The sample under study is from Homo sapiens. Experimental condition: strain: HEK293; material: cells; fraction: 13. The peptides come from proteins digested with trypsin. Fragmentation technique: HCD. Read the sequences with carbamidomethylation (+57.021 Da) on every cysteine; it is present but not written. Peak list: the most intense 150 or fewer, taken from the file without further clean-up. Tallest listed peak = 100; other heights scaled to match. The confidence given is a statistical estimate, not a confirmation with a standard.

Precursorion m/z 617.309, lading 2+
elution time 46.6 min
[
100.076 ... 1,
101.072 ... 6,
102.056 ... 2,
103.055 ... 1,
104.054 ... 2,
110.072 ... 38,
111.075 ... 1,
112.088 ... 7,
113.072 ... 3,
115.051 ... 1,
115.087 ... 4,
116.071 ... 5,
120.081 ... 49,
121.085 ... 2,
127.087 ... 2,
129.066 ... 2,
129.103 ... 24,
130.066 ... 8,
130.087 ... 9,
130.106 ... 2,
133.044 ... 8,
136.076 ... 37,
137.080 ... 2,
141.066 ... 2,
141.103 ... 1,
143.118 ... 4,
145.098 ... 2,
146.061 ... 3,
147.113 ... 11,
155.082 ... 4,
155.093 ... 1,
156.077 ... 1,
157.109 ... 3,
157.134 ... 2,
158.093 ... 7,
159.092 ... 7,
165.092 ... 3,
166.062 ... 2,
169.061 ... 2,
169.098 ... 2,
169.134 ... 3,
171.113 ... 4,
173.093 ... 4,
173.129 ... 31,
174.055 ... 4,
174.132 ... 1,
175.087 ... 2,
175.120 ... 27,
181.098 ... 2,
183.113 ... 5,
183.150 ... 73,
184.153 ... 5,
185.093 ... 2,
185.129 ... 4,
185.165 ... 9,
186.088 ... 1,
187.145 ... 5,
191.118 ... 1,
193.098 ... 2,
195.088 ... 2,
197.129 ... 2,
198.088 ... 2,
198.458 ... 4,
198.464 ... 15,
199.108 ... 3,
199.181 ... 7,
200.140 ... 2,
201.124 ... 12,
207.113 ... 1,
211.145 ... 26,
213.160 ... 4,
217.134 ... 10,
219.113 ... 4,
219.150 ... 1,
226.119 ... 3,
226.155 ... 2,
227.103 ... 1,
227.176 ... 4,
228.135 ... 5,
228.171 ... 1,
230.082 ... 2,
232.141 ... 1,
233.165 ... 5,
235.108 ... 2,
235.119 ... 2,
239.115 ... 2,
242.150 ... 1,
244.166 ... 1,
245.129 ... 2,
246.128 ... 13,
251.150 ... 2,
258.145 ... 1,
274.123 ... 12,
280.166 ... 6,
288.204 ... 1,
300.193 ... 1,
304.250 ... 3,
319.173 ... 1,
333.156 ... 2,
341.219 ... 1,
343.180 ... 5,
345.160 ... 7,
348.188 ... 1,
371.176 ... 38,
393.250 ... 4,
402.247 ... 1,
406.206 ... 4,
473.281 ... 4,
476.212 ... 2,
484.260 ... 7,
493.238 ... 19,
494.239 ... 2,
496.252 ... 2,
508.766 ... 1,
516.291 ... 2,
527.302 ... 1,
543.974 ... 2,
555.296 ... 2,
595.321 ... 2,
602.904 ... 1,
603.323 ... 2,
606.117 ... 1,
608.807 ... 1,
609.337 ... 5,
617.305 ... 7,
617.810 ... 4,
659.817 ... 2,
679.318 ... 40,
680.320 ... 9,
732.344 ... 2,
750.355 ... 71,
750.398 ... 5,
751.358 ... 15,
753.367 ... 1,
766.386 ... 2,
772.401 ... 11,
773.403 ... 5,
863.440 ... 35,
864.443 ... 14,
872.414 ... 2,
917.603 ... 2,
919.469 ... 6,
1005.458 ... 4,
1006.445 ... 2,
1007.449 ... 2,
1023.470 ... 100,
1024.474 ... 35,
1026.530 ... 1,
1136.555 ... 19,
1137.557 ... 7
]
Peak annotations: {"175.120": "y1", "232.141": "y2", "319.173": "y3", "406.206": "y4", "493.238": "y5", "679.318": "y6", "750.355": "y7", "863.440": "y8", "1023.470": "y9", "1136.555": "y10", "211.145": "b2", "371.176": "b3", "484.260": "b4", "555.296": "b5", "157.109": "y1-H2O", "158.093": "y1-NH3", "476.212": "y5-NH3", "732.344": "y7-H2O", "1005.458": "y9-H2O", "1006.445": "y9-NH3", "183.150": "a2", "343.180": "a3", "527.302": "a5", "617.305": "precursor++", "157.134": "int(IA-CO)", "185.129": "int(IA)", "246.128": "int(IC-CO)", "274.123": "int(IC)", "345.160": "int(CIA)", "112.088": "imm. R-NH3", "133.044": "imm. C(cam)", "159.092": "imm. W", "184.153": "a2 iso1", "494.239": "y5 iso1", "617.810": "precursor++ iso1", "680.320": "y6 iso1", "751.358": "y7 iso1", "864.443": "y8 iso1", "1007.449": "y9-NH3 iso1", "1024.474": "y9 iso1", "1137.557": "y10 iso1"}
Likeliest peptide: PICIAWSSSGR (99%)
Theoretical neutral mass: 1232.5972 Da
Matched intensity: 56%
Bond coverage: 10 of 10
Protein: Deubiquitinating protein VCPIP1 (VCPIP1, Q96JH7)
Position in protein: 342-352
Species: Homo sapiens
Measured neutral mass: 1232.603 Da
Order taken from the database: none